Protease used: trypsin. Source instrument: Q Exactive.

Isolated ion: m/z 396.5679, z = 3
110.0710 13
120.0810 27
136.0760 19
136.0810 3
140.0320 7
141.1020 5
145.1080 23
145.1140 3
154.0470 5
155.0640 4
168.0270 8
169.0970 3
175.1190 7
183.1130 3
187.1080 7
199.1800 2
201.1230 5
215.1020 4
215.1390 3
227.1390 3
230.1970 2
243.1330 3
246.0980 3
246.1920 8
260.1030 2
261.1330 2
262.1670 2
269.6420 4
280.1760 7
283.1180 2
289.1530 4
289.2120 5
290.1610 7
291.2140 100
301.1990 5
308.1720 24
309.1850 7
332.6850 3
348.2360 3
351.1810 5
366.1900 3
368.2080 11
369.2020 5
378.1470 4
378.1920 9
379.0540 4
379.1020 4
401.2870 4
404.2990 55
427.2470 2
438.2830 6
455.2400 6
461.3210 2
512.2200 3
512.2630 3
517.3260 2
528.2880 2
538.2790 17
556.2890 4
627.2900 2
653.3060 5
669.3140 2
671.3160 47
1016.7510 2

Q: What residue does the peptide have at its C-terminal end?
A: Lysine, i.e. K.

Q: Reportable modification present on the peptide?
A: Yes, it has an iTRAQ 4-plex tag on the N-terminus and an iTRAQ 4-plex tag on K7.

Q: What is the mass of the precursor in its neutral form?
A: 1186.682 Da [(m/z − 1.00728) × 3].

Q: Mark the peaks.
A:
m/z 291.2140: y1 +K(+144.10)
m/z 404.2990: y2 +I
m/z 308.1720: b1 +(+144.10)-Y
m/z 455.2400: b2 +F
m/z 556.2890: b3 +T
m/z 671.3160: b4 +D
m/z 538.2790: b3-H2O
m/z 653.3060: b4-H2O
m/z 280.1760: a1
m/z 427.2470: a2
m/z 528.2880: a3
m/z 120.0810: F immonium
m/z 136.0760: Y immonium
m/z 145.1080: intact tag

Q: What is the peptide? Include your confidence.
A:
  (+144.10)-YFTDIIK(+144.10) | very strong, 98%

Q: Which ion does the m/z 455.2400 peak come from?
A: Identity of m/z 455.2400: b2 - the first 2 residues (YF), charge 1+.

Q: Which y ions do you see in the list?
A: y1 and y2.

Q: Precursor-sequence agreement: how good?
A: Theoretical m/z = 396.5687, thus error = -1.9 ppm.

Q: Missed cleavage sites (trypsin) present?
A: No.